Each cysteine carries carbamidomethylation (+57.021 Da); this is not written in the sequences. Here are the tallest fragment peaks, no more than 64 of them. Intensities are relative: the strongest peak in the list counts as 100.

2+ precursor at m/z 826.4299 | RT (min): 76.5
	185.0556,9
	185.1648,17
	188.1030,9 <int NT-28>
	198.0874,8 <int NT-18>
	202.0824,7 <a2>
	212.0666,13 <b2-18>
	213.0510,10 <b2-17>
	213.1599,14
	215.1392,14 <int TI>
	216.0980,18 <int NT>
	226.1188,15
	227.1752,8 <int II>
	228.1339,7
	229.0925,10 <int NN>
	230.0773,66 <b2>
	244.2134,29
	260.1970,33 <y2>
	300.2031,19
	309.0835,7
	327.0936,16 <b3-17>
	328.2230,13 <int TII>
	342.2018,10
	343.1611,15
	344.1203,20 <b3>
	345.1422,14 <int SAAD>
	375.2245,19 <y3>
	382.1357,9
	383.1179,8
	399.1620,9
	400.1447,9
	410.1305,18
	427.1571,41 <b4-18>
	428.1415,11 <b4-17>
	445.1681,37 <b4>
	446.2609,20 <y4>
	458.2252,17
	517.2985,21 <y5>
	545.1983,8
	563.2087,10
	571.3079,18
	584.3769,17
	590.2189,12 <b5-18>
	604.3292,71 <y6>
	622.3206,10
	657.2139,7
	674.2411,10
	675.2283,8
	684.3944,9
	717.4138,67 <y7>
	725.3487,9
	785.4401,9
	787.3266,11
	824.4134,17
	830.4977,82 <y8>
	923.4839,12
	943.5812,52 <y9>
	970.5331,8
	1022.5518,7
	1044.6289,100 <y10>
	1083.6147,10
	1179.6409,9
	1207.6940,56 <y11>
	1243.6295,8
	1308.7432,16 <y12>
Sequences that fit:
#1 DNNTYTIIISAADLK (confidence 99%)
Modifications: none
Matched intensity: 68%
Bonds covered: 12 of 14
Protein's organism: Entamoeba histolytica
Residues the ladder does not order: D1-N2, L14-K15

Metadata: The sample is from Entamoeba histolytica HM-1:IMSS. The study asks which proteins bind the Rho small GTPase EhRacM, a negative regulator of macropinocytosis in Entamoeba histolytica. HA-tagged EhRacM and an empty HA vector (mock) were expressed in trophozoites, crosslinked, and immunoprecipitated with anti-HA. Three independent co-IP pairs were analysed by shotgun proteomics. Peptides were produced with trypsin as the protease. MS used: Orbitrap Fusion Lumos.